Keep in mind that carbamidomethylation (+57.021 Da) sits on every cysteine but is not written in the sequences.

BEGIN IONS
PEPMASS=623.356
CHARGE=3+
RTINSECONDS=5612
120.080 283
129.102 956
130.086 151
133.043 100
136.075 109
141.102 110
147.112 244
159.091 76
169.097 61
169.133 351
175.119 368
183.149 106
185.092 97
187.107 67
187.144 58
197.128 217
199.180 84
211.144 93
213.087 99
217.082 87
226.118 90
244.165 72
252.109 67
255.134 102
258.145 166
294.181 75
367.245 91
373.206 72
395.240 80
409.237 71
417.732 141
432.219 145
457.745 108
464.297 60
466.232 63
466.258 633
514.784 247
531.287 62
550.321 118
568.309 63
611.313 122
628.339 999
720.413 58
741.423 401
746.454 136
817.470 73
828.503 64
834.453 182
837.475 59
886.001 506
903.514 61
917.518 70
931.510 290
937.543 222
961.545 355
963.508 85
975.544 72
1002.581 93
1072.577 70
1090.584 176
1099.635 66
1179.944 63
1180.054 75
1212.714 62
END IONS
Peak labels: y6 (628.339) | b8^2+ (466.258) | y16^2+ (886.001) | y7 (741.423) | y1 (175.119) | internal-PV-CO (169.133) | b8 (931.510) | b9^2+ (514.784) | y9 (937.543) | internal-PV (197.128) | y4 (432.219) | y6-NH3 (611.313) | b8-NH3^2+ (457.745) | internal-PL-CO (183.149) | internal-PL (211.144) | internal-PLR (367.245) | internal-PQ (226.118) | b7 (817.470) | b7^2+ (409.237) | y5 (531.287) | a8 (903.514) | b4 (464.297) | y15^2+ (837.475) | internal-PLRPQQ (720.413)
First choice: PPLRPQQNPVLPVAGER
Certainty: very strong
Modifications: none
Bond coverage: 11 of 16
Protein: Methionine--tRNA ligase, cytoplasmic (MARS1, P56192)
Position in protein: 248-264
Protein's organism: Homo sapiens
Stretches of unproven order: L3-R4, P5-Q7, A14-E16

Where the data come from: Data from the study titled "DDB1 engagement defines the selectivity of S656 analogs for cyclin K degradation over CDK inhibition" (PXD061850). Species of origin: Homo sapiens. The sample: strain: OCI-AML5; material: cells. The protease here was trypsin. Note that the data were acquired on Q Exactive HF with HCD fragmentation.